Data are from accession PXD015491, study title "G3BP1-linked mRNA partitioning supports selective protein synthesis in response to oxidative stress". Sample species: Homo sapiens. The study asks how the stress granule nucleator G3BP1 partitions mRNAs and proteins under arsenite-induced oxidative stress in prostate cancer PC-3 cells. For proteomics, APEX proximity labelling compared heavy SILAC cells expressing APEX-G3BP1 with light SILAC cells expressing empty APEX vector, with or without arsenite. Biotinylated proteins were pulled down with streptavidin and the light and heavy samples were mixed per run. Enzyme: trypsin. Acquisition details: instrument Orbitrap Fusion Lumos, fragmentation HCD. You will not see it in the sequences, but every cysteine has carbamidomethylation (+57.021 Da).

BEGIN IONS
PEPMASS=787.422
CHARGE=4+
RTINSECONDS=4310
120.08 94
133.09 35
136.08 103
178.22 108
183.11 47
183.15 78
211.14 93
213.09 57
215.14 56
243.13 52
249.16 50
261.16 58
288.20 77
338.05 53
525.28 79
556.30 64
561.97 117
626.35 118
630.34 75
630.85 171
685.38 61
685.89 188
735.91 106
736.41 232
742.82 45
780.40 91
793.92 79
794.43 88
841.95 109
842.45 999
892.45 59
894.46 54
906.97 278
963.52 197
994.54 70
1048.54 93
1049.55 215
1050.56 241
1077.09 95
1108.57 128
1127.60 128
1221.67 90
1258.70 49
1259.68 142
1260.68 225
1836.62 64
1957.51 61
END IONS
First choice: FLEVQYLTGGLIEPDTPGR[Label:13C(6)15N(4)]VPLDEALQR[Label:13C(6)15N(4)] (0.90)
Modifications: a heavy SILAC label on R19 and a heavy SILAC label on R28
Calculated monoisotopic mass: 3145.6563 Da
Intensity explained: 61%
Cleavages seen: 13 of 27
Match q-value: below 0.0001
From protein: Plectin (PLEC, Q15149)
Residues: 4524-4551
Species: Homo sapiens
Precursor neutral mass: 3145.659 Da
Assignments: 842.45 y15++ | 906.97 y16++ | 736.41 y13++ | 963.52 y17++ | 685.89 y12++ | 1127.60 y21++ | 1108.57 b10 | 626.35 y5 | 561.97 y15+++ | 136.08 imm Y | 1077.09 y20++ | 120.08 imm F | 211.14 int(PL) | 780.40 b6 | 1221.67 b11 | 794.43 y14++ iso1 | 793.92 y14++ | 183.15 int(PL-CO) | 994.54 b8 | 261.16 b2 | 213.09 int(PD) | 215.14 int(LT) | 243.13 int(LE) | 249.16 y4++